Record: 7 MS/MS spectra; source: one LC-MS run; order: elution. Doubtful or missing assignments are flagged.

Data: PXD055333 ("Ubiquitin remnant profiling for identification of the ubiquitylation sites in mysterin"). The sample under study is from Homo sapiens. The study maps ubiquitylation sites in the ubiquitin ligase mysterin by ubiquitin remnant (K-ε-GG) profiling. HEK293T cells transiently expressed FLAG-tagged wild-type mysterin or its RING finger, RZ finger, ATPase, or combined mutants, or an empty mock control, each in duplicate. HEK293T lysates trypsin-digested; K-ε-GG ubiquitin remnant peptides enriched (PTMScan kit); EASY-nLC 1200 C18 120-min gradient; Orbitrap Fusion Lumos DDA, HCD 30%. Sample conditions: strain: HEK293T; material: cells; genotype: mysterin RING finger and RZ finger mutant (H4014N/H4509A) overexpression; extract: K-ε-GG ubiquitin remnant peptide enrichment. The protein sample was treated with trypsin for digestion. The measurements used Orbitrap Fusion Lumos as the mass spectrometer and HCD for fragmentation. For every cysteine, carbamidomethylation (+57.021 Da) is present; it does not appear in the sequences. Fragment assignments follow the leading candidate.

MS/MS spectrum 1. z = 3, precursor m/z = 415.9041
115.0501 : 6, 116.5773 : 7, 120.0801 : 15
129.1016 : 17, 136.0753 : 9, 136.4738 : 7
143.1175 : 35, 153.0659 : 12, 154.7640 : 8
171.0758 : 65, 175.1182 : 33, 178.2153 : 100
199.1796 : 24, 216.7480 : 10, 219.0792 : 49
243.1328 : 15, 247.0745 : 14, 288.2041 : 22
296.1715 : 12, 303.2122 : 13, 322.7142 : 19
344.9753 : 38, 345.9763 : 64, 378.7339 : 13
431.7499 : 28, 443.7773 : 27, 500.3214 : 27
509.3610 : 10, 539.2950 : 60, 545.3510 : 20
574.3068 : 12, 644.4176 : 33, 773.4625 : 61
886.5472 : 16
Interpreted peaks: 773.4625 [y5], 219.0792 [a2], 175.1182 [y1], 644.4176 [y4], 500.3214 [y7²⁺], 443.7773 [y6²⁺], 545.3510 [y3], 322.7142 [y4²⁺], 886.5472 [y6], 247.0745 [b2], 303.2122 [y2]
Likeliest peptide: DMLLEVK(gg)KR (very likely)
Precursor mass error: -0.5 ppm | Share of listed intensity explained: 35% | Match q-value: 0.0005

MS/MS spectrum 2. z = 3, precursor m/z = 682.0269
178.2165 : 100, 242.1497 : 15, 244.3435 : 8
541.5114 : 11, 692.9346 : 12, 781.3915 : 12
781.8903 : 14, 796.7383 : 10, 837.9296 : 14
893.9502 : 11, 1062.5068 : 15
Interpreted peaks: 1062.5068 [y9], 242.1497 [b2], 781.8903 [y12²⁺ 13C], 837.9296 [y13²⁺], 781.3915 [y12²⁺]
Likeliest peptide: LQQIK(gg)EKPSGWSQICK (likely) / LQQIKEK(gg)PSGWSQICK (long shot)

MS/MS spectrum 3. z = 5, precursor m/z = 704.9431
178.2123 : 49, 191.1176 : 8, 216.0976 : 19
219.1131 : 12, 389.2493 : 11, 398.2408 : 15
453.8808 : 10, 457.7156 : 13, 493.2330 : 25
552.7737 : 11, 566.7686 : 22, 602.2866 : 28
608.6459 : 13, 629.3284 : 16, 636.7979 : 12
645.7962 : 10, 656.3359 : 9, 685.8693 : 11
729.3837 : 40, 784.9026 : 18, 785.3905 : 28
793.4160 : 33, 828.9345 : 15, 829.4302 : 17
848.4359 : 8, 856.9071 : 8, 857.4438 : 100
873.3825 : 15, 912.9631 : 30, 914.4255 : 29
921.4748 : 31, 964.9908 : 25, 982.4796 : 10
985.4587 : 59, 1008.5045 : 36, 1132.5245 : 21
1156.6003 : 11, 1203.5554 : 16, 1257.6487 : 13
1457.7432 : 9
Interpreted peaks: 857.4438 [y14²⁺], 985.4587 [b8], 729.3837 [y11²⁺], 1008.5045 [y17²⁺], 793.4160 [y12²⁺], 921.4748 [y15²⁺], 912.9631 [y15-NH3²⁺], 914.4255 [b7], 602.2866 [b10²⁺], 493.2330 [b8²⁺], 964.9908 [y16²⁺], 566.7686 [b9²⁺], 1132.5245 [b9], 216.0976 [SQ internal], 784.9026 [y12-NH3²⁺], 829.4302 [y13²⁺ 13C], 1203.5554 [b10], 629.3284 [y9²⁺], 828.9345 [y13²⁺], 457.7156 [b7²⁺], 1257.6487 [y9], 636.7979 [b11-H2O²⁺], 219.1131 [AF internal], 1156.6003 [y8], 685.8693 [y10²⁺], 389.2493 [y2], 645.7962 [b11²⁺], 656.3359 [b5], 191.1176 [b3-NH3²⁺], 848.4359 [y14-H2O²⁺]
Likeliest peptide: LQREEEEAFASSQSSQGAQSLTFSKFEEK(gg)K (toss-up) / LQREEEEAFASSQSSQGAQSLTFSKFEEKK(gg) (long shot)

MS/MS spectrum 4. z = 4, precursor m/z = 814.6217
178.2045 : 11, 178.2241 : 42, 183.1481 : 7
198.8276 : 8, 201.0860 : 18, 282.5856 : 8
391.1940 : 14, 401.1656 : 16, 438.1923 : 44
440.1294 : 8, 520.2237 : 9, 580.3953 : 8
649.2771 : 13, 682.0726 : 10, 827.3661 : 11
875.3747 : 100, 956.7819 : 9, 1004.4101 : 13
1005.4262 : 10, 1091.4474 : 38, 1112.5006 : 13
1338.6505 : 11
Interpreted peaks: 875.3747 [y7], 438.1923 [y7²⁺], 1091.4474 [y9], 201.0860 [b2], 401.1656 [b4], 391.1940 [y3], 649.2771 [y5], 1004.4101 [y8], 827.3661 [b8]
Likeliest peptide: EAAEPLSEPK(gg)EDQEAAELLSEPEEESER (very likely)
Precursor mass error: -0.3 ppm | Share of listed intensity explained: 63% | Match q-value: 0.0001

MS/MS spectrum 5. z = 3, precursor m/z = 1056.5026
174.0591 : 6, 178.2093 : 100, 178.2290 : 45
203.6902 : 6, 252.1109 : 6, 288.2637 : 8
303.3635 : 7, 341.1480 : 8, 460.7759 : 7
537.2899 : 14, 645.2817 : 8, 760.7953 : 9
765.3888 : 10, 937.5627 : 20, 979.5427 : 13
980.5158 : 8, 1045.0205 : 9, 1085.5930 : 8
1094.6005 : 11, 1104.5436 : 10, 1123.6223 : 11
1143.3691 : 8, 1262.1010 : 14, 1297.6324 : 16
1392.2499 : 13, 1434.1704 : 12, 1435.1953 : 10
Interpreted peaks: 937.5627 [y7], 1297.6324 [y22²⁺], 1262.1010 [y21²⁺], 1123.6223 [y9], 1104.5436 [y18²⁺], 645.2817 [b7], 341.1480 [b4-H2O], 460.7759 [y7-NH3²⁺]
Likeliest peptide: (ac)-ASTGSQASDIDEIFGFFNDGEPPTKK(gg)PR (long shot) / (ac)-ASTGSQASDIDEIFGFFNDGEPPTK(gg)KPR (long shot)

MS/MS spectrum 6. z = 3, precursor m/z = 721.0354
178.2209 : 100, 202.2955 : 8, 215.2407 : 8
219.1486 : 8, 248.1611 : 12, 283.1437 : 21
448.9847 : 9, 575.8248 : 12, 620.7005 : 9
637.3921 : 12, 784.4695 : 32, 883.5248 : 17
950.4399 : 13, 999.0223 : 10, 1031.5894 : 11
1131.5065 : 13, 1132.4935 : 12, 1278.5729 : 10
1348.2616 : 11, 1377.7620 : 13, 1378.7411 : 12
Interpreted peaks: 784.4695 [y6], 283.1437 [a2], 883.5248 [y7], 1377.7620 [y11], 1131.5065 [b9], 950.4399 [b8-H2O], 637.3921 [y5], 248.1611 [y2], 1278.5729 [b10]
Likeliest peptide: FYTEKDPSYFVFLYLTK (very likely)
Precursor mass error: +1.1 ppm | Share of listed intensity explained: 41% | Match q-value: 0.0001

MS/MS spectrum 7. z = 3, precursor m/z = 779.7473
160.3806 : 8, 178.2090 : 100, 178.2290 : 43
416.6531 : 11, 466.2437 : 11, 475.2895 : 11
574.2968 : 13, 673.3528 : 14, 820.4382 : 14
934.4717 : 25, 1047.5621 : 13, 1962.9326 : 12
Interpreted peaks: 934.4717 [y8], 673.3528 [y6], 820.4382 [y7], 1047.5621 [y9], 574.2968 [y5]
Likeliest peptide: QM(ox)VFGVVTAIDLLNFVAAQER (very likely)
Precursor mass error: +0.1 ppm | Share of listed intensity explained: 28% | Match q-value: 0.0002